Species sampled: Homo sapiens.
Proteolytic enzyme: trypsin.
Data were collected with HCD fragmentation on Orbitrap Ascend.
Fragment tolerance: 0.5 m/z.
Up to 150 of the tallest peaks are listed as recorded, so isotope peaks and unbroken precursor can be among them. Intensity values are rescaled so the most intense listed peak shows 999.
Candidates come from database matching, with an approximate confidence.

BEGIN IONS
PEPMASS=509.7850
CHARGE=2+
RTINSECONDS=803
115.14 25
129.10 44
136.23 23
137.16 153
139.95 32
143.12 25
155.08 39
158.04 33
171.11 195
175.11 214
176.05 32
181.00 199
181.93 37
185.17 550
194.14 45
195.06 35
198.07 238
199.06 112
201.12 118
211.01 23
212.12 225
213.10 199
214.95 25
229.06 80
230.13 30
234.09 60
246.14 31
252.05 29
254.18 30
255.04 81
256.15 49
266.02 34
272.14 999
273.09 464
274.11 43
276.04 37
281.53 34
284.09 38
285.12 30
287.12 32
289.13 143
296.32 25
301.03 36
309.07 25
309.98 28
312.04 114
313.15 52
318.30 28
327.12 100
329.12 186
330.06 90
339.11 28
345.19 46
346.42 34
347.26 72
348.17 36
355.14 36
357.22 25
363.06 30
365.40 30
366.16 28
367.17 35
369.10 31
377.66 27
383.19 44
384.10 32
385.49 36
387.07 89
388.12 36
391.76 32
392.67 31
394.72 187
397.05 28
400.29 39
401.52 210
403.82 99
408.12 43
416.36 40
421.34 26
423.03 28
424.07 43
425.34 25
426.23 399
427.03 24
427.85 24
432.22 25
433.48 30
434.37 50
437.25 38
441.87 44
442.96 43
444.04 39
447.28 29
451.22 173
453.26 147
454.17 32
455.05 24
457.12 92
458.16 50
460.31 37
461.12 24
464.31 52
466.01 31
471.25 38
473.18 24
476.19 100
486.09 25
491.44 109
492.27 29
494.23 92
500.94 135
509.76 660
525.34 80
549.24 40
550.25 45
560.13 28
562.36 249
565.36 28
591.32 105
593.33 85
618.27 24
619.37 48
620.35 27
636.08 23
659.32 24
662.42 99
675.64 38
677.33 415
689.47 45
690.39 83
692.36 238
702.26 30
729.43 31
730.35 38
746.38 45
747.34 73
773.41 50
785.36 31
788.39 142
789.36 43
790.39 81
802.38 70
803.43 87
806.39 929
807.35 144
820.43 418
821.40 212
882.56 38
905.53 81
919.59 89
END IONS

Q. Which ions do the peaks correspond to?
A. 272.14 (y2) | 329.12 (y3) | 426.23 (y4) | 562.36 (y5) | 677.33 (y6) | 806.39 (y7) | 403.82 (y7^2) | 905.53 (y8) | 453.26 (y8^2) | 213.10 (b2) | 457.12 (b4) | 593.33 (b5) | 690.39 (b6) | 747.34 (b7) | 659.32 (y6-H2O) | 788.39 (y7-H2O) | 729.43 (b7-H2O) | 730.35 (b7-NH3) | 662.42 (a6) | 185.17 (a2 or y1) | 500.94 (prec-H2O^2) | 807.35 (y7+i)

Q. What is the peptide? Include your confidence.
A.
* LVEDK(+8.01)PGSR(+10.01) (0.99)